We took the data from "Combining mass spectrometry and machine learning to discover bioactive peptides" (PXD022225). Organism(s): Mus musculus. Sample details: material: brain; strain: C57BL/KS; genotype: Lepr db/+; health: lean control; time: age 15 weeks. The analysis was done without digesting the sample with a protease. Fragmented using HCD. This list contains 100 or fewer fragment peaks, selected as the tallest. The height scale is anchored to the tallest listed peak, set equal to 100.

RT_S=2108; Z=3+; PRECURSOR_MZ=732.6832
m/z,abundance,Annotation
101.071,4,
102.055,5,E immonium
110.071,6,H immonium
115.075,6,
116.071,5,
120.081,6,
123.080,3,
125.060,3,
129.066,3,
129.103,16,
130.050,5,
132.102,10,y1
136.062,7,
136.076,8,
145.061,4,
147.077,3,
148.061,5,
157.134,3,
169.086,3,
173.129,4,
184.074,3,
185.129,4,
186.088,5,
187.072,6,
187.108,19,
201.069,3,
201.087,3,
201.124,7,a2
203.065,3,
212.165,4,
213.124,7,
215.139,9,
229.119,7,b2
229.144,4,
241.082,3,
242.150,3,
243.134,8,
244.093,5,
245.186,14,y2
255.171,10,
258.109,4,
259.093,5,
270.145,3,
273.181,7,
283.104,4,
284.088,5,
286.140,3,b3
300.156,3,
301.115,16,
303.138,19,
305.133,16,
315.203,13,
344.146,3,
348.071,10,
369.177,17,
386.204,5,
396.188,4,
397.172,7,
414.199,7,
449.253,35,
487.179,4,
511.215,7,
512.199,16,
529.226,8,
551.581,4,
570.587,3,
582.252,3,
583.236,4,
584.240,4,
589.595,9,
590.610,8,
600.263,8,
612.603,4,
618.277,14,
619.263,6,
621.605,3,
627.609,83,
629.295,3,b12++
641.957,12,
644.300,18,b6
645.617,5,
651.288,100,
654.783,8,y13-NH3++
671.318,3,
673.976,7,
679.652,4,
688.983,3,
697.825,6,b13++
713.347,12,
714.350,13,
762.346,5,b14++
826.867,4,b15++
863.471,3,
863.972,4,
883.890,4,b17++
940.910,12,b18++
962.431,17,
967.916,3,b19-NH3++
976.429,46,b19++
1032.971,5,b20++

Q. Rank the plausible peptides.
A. DLGRSDAREGAEHEEGGNAIL
Chance of being right: 99%
Runners-up: n/a

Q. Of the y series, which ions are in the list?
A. y1 and y2.